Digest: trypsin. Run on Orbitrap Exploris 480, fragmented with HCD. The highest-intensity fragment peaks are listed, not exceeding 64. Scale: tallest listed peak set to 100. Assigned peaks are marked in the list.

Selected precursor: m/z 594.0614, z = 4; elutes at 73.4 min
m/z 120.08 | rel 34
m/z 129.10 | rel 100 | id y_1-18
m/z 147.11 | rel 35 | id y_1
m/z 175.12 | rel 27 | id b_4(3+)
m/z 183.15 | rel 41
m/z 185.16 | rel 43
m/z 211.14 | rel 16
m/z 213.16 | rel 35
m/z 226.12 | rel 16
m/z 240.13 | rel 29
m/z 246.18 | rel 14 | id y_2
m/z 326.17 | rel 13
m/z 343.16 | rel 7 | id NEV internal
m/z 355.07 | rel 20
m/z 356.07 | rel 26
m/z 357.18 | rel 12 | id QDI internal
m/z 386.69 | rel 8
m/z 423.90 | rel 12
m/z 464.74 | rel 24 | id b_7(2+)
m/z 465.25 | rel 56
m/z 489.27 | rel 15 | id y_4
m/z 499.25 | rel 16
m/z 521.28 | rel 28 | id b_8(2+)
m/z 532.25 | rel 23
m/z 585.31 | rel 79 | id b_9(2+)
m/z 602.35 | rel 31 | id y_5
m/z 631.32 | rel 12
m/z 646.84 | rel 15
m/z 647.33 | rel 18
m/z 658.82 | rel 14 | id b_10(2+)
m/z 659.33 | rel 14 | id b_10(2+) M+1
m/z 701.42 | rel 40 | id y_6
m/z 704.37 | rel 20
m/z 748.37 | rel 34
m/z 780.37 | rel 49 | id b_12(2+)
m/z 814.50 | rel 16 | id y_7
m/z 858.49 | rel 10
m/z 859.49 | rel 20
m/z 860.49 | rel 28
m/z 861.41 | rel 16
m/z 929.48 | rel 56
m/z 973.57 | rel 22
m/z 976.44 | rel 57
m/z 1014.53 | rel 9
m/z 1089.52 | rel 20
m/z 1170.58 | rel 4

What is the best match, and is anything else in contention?
- RIPREEM(ox)LQM(ox)QDIVLNEVK (99%)

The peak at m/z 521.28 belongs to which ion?
Assignment for m/z 521.28: b_8(2+), i.e. the first 8 residues (RIPREEML), charge 2+.

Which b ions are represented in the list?
b4, b7, b8, b9, b10 and b12.

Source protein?
DNA polymerase beta (POLB, P06746), residues 149 to 167.